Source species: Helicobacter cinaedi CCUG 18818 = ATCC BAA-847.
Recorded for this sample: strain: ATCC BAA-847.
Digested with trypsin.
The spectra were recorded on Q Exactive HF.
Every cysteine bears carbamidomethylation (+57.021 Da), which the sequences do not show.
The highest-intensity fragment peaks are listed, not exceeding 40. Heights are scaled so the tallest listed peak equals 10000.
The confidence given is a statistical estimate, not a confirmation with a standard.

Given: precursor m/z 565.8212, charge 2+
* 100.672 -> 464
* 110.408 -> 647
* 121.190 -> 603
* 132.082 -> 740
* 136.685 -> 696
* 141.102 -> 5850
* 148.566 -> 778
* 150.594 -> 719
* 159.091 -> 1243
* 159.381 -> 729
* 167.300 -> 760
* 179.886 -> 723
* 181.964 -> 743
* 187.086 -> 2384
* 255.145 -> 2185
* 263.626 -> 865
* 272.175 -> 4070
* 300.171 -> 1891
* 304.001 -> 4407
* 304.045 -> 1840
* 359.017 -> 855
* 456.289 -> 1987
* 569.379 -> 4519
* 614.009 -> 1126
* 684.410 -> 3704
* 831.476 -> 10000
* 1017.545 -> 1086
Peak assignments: W immonium (159.091), y2-17 (255.145), y2 (272.175), b2 (300.171), y4 (456.289), y5 (569.379), y6 (684.410), y7 (831.476), y8 (1017.545)
Peptide: LWFDLALPR
Confidence: almost certain
Not ruled out: none
Modifications: none | Error: -0.5 ppm | Bonds covered: 6 of 8 | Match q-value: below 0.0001 | Residues the ladder does not order: A6-L7, P8-R9